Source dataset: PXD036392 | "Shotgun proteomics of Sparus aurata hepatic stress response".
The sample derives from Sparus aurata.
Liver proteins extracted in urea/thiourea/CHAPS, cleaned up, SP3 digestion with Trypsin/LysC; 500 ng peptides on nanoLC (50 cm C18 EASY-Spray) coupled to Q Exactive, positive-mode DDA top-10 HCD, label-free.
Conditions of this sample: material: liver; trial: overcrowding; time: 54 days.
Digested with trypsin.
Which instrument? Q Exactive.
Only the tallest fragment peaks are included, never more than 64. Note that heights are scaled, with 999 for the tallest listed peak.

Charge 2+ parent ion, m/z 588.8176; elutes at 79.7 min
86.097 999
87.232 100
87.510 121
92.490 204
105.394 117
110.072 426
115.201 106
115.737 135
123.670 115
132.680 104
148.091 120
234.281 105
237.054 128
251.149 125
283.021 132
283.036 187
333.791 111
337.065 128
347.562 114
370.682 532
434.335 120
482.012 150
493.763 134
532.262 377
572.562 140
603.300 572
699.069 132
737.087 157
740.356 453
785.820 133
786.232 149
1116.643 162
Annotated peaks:
| m/z | ion |
|---|---|
| 532.262 | y4 |
| 603.300 | y5 +A |
| 740.356 | y6 +H |
| 370.682 | y6++ |
| 251.149 | int. IH |
| 86.097 | L/I immonium |
| 110.072 | H immonium |
Leading candidate: (pyro)-QVIIHAGWNR, 0.90
Molecular formula: C54H81N17O13 | Matched intensity: 51% | Backbone bonds with an ion: 3 of 9 | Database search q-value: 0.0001 | Organism: Sparus aurata | Measured neutral mass: 1175.621 Da | Order not shown by the fragments: Q1-I4, G7-R10